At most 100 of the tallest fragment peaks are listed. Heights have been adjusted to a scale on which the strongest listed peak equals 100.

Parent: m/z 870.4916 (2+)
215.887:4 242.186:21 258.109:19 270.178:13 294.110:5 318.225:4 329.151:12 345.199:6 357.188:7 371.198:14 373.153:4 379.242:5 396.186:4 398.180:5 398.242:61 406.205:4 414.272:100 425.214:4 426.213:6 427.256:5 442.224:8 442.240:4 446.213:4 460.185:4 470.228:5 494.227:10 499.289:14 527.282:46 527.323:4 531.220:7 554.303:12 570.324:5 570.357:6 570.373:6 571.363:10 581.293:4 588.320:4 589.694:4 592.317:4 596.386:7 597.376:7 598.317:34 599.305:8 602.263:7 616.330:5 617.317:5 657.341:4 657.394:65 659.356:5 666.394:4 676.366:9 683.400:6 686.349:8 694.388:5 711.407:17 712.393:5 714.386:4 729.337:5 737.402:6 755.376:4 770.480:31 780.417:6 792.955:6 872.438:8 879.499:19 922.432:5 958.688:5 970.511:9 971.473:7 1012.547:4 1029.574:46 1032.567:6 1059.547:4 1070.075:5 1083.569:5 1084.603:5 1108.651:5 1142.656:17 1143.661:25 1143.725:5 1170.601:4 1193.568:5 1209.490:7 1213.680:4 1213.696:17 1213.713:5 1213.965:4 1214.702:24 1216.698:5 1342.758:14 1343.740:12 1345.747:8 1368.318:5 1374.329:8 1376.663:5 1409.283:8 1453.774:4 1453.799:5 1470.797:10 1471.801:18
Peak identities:
414.272  y4
570.357  y6 +GV
657.394  y7 +S
770.480  y8 +I
1029.574  y10 +C(+57.02)V
1142.656  y11 +L
1213.696  y12 +A
1342.758  y13 +E
1470.797  y14 +Q
270.178  b2 +(+57.02)-VL
398.242  b3 +Q
527.282  b4 +E
598.317  b5 +A
711.407  b6 +L
970.511  b8 +C(+57.02)V
1083.569  b9 +I
1170.601  b10 +S
1012.547  y10-NH3
1453.774  y14-NH3
581.293  b5-NH3
694.388  b6-NH3
242.186  a2
499.289  a4
570.324  a5
258.109  internal-QE
1214.702  y12 M+1
1471.801  y14 M+1
Possible peptides: {"(+57.02)-VLQEALC(+57.02)VISGVPGLK": 0.70}
Observed mass: 1738.969 Da

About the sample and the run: This one is from Homo sapiens. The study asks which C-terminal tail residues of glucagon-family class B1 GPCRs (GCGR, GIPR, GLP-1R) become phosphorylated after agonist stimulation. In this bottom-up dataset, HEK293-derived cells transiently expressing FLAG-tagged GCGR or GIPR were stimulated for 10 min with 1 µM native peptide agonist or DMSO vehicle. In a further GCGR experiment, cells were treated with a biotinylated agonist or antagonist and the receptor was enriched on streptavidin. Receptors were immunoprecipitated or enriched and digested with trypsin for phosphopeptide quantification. Sample details: strain: FreeStyle 293-F; material: cells; treatment: vehicle (DMSO); time: 10 min. Digested with trypsin.